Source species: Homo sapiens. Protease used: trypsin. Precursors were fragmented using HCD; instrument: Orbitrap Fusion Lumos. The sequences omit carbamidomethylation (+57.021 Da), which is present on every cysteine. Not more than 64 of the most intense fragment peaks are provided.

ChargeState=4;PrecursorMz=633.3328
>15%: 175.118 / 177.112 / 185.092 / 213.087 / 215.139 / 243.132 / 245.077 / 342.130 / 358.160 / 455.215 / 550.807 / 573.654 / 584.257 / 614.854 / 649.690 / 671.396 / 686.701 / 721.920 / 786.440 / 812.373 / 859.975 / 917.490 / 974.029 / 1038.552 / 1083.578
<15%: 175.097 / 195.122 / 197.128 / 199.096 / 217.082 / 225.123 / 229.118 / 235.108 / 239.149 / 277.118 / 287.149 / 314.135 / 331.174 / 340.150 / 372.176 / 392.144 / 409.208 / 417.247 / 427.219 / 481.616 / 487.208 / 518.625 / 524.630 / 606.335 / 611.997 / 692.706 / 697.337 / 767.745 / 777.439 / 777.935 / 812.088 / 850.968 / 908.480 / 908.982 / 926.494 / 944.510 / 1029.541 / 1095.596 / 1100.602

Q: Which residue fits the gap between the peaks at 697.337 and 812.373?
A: Gap 115.036: aspartate (D), residue mass 115.027.

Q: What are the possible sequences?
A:
* PDEIEIDFETLKPSTLRELER	0.99

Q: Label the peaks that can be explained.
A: [(175.118, "y1"), (185.092, "a2"), (197.128, "int TL-H2O"), (213.087, "b2"), (215.139, "int TL"), (217.082, "int DE-CO"), (225.123, "int EI-H2O"), (229.118, "int ID"), (243.132, "int EI"), (245.077, "int DE"), (277.118, "int FE"), (314.135, "a3"), (340.150, "int DEI-H2O"), (342.130, "b3"), (358.160, "int DEI"), (372.176, "int EIE"), (392.144, "int DFE"), (417.247, "y3"), (427.219, "a4"), (455.215, "b4"), (481.616, "y12+++"), (524.630, "y13+++"), (550.807, "y9++"), (573.654, "y14+++"), (584.257, "b5"), (606.335, "y10-NH3++"), (611.997, "y15+++"), (614.854, "y10++"), (649.690, "y16+++"), (671.396, "y11++"), (692.706, "y17+++"), (697.337, "b6"), (721.920, "y12++"), (777.439, "y13-H2O++"), (777.935, "y13-NH3++"), (786.440, "y13++"), (812.373, "b7"), (850.968, "y14-H2O++"), (859.975, "y14++"), (908.480, "y15-H2O++"), (908.982, "y15-NH3++"), (917.490, "y15++"), (974.029, "y16++"), (1029.541, "y17-H2O++"), (1038.552, "y17++"), (1083.578, "y9-NH3"), (1100.602, "y9")]

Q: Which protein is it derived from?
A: Bromodomain-containing protein 4 (BRD4, O60885), residues 649 to 669.

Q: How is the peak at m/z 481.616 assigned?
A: Identity of m/z 481.616: y12+++ - the last 12 residues (TLKPSTLRELER), charge 3+.